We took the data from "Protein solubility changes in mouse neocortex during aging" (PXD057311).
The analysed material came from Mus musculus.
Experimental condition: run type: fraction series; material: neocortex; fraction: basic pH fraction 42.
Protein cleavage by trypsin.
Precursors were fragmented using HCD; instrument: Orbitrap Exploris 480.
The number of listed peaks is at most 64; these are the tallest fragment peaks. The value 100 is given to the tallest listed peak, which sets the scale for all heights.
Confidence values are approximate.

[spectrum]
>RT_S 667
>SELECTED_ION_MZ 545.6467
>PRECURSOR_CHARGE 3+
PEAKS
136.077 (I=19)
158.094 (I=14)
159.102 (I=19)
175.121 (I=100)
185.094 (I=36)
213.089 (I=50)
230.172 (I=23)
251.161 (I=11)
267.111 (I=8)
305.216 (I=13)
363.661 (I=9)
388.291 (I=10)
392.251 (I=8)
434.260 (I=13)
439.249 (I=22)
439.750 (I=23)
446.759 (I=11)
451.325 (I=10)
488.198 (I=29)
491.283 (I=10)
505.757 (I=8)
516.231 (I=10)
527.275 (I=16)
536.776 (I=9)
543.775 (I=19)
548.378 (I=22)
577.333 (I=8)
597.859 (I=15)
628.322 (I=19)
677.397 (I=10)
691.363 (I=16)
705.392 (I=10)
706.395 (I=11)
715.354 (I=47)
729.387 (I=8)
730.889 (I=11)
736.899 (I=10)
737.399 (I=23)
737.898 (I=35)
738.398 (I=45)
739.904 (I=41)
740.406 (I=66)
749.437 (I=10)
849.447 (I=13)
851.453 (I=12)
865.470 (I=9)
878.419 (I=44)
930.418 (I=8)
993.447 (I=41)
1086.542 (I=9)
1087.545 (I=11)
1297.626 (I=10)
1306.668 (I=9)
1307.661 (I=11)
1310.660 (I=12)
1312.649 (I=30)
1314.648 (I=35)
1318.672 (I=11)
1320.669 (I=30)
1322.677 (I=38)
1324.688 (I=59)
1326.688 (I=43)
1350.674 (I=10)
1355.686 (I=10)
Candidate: (+304.21)-EQEAK(+304.21)HER
Confidence in the match: strong
Elemental formula: C57[13C]14H117N17[15N]4O22
Monoisotopic mass: 1633.9033 Da
Error: +9.1 ppm
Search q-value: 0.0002
Order taken from the database: Q2-E3, A4-K5, H6-E7
Fragment assignments: y1-NH3 (158.094), y1 (175.121), cleaved tag (305.216), b1 (434.260), b5²⁺ (597.859), b3 (691.363)